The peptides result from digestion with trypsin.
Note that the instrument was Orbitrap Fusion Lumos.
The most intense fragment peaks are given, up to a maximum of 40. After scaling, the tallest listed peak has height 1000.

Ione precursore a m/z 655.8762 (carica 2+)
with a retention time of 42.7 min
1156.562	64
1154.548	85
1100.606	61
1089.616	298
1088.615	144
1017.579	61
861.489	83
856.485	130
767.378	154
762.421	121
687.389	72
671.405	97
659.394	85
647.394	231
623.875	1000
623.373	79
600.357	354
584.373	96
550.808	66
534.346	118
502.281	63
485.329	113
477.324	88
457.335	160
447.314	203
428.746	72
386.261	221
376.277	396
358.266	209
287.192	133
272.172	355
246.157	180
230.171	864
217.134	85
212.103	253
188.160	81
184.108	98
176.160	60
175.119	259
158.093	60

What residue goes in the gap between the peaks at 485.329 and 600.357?
The gap amounts to 115.028; the matching residue is aspartate (D) at residue mass 115.027.

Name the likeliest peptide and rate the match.
1) (tmt)-GVVDSM(ox)TK(tmt)	99%

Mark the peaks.
376.277: y1+
477.324: y2+
287.192: b1+
386.261: b2+
485.329: b3+
600.357: b4+
687.389: b5+
647.394: y4-CH4SO+
762.421: y5-CH4SO+
861.489: y6-CH4SO+
358.266: a2+
457.335: a3+
659.394: a5+
623.875: precursor-CH4SO++
230.171: cleaved tag

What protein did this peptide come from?
Leukocyte elastase inhibitor A (Serpinb1a, Q9D154), residues 151 to 158; it is shared, with other genes numbering 2.